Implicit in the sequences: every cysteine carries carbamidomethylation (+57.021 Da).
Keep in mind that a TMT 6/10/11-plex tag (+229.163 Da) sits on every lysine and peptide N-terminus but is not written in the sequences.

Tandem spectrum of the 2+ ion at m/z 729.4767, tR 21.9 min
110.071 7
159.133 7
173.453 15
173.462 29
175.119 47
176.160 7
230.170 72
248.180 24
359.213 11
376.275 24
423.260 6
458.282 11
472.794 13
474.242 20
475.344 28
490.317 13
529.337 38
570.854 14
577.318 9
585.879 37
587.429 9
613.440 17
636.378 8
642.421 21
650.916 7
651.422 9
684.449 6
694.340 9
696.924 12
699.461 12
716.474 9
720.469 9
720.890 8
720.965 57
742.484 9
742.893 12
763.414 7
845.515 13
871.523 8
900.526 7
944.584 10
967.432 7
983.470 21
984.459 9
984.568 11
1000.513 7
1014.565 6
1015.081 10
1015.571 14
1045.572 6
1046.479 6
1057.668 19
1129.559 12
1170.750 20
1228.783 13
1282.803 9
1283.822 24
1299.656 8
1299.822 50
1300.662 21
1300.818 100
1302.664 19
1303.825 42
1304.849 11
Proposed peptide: KEEVLILR
P(correct): 99%
PTMs: only the fixed ones; Formula: C61[13C]8H122N14[15N]2O17; Calculated monoisotopic mass: 1456.9383 Da; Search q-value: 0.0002; Order not shown by the fragments: none
Fragment assignments:
y1 175.119
tag ion 230.170
b4(2+) 472.794
b5(2+) 529.337
b6(2+) 585.879
b1 587.429
y5 613.440
b7(2+) 642.421
b2 716.474
precursor-H2O(2+) 720.469
precursor-NH3(2+) 720.965
y6 742.484
b3 845.515
y7 871.523
b4 944.584
b5 1057.668
b6 1170.750
Probable co-eluting peptide: VEIIANDQGNR (2+), giving b2 458.282, y4 474.242, b4 684.449, y9 1000.513, y10 1129.559

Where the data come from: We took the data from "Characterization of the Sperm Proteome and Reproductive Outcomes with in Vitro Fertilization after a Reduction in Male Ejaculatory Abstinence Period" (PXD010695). The biological source of the sample is Homo sapiens. The sample: material: sperm from semen; clinical group: normal. The sample was digested using trypsin. Tandem mass spectra were obtained on Orbitrap Fusion by means of HCD fragmentation.